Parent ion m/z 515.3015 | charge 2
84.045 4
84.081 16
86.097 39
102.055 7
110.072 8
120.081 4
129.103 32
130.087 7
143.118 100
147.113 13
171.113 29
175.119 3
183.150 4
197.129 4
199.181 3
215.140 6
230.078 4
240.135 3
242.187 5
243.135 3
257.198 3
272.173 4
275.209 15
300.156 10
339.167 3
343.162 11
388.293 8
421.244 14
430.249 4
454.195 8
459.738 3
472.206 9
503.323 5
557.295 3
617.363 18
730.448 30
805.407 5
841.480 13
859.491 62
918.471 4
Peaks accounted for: 147.113 = y1; 275.209 = y2; 388.293 = y3; 503.323 = y4; 730.448 = y6; 859.491 = y7; 430.249 = y7^2; 171.113 = b1; 300.156 = b2; 129.103 = y1-18; 130.087 = y1-17; 257.198 = y2-18; 841.480 = y7-18; 421.244 = y7-18^2; 143.118 = a1; 242.187 = internal LK; 343.162 = internal NID; 472.206 = internal ENID; 84.045 = Imm-E-18; 84.081 = Imm-K-17; 86.097 = Imm-L/I; 102.055 = Imm-E
Hits:
#1 [+42.0106]-KENIDLKK, confident
PTMs: acetylation on the N-terminus
Elemental formula: C45H80N12O15
Precursor error: +1.8 ppm
Explained intensity: 83%
Backbone bonds with an ion: 6 of 7
Observed mass: 1028.588 Da
Order not fixed by the main ion series: N3-I4

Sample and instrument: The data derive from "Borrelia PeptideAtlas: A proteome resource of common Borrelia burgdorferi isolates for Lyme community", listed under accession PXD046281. The biological material was derived from Borreliella burgdorferi.